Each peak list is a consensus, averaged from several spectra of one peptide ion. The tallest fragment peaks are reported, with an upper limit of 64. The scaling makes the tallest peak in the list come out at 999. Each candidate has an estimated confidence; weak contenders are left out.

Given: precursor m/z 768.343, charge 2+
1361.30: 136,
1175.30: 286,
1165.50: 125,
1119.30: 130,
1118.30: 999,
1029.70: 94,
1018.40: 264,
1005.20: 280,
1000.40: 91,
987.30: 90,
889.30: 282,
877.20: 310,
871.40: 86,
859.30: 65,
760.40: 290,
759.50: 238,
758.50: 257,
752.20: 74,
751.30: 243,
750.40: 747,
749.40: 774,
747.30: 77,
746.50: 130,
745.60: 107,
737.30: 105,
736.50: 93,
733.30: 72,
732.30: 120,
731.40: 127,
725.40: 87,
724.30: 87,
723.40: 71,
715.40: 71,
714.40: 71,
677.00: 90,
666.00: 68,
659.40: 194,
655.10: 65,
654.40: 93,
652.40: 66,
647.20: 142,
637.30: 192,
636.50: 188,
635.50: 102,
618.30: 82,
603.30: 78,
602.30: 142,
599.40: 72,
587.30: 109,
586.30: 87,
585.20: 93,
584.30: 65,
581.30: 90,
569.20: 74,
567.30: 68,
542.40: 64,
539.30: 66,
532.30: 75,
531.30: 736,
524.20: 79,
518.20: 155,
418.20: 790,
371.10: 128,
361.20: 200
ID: C(pyrocam)QVFEETQIGGER
Posterior probability: 0.99
Modifications: cyclised carbamidomethylation on C1; Theoretical neutral mass: 1534.6722 Da; Explained intensity: 50%; Cleavages seen: 8 of 12; Order not fixed by the main ion series: C1-V3, G11-R13
Peak labels:
- y3, 361.20
- y4, 418.20
- y5, 531.30
- y6, 659.40
- y7, 760.40
- y8, 889.30
- y9, 1018.40
- y10, 1165.50
- b3, 371.10
- b4, 518.20
- b5, 647.20
- b7, 877.20
- b8, 1005.20
- b9, 1118.30
- b10, 1175.30
- y8-H2O, 871.40
- y9-H2O, 1000.40
- b7-H2O, 859.30
- b8-H2O, 987.30
- y5 M+1, 532.30
- b9 M+1, 1119.30

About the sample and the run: Species: Rattus norvegicus. Tandem mass spectra were obtained by CID. The fragment scans are low resolution (about ±0.5 m/z).